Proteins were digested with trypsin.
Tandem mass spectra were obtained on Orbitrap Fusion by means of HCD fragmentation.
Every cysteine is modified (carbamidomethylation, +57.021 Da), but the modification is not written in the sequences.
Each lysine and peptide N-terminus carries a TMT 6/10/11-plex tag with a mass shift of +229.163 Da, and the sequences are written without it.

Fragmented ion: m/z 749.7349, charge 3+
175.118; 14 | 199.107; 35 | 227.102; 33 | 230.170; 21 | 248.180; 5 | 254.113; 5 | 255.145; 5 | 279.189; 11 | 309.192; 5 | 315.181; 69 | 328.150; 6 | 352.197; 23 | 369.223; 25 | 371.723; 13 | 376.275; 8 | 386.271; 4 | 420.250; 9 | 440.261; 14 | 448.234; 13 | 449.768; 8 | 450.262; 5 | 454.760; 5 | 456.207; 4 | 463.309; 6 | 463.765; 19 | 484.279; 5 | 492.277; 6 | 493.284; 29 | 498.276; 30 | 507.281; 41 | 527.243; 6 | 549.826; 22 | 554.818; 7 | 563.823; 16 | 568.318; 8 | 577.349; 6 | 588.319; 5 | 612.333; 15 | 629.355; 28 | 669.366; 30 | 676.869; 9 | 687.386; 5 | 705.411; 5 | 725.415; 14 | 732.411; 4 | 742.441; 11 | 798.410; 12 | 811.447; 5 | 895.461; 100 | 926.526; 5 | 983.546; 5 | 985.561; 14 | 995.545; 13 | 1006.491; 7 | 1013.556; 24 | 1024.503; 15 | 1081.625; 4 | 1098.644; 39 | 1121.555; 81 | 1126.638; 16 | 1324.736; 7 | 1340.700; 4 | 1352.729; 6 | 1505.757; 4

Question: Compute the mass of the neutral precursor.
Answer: It is 2246.183 Da, since (m/z − 1.00728) × 3 gives that value.

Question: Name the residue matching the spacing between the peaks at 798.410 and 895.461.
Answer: Peak-to-peak difference 97.051; matches proline (P), residue mass 97.053.

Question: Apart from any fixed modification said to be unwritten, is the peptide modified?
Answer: Negative.

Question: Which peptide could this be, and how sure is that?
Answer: RQDLPSSLPEPETQAPPR (99%)

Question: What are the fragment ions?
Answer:
m/z 175.12: y1
m/z 369.22: y3
m/z 440.26: y4
m/z 568.32: y5
m/z 669.37: y6
m/z 798.41: y7
m/z 895.46: y8
m/z 448.23: y8^2
m/z 1024.50: y9
m/z 1121.56: y10
m/z 1505.76: y14
m/z 386.27: b1
m/z 629.36: b3
m/z 315.18: b3^2
m/z 742.44: b4
m/z 371.72: b4^2
m/z 420.25: b5^2
m/z 926.53: b6
m/z 463.77: b6^2
m/z 1013.56: b7
m/z 507.28: b7^2
m/z 1126.64: b8
m/z 563.82: b8^2
m/z 1352.73: b10
m/z 676.87: b10^2
m/z 255.15: y2-NH3
m/z 352.20: y3-NH3
m/z 1006.49: y9-H2O
m/z 612.33: b3-NH3
m/z 725.42: b4-NH3
m/z 454.76: b6-H2O^2
m/z 995.55: b7-H2O
m/z 498.28: b7-H2O^2
m/z 554.82: b8-H2O^2
m/z 985.56: a7
m/z 1098.64: a8
m/z 1324.74: a10
m/z 199.11: internal PE-CO
m/z 227.10: internal PE
m/z 328.15: internal PET
m/z 456.21: internal PETQ
m/z 527.24: internal PETQA
m/z 230.17: tag ion

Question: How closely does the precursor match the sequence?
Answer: The expected m/z is 749.7359, making the error -1.3 ppm.

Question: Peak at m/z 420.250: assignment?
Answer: The signal at m/z 420.250 corresponds to b5^2, namely the first 5 residues (RQDLP), charge 2+.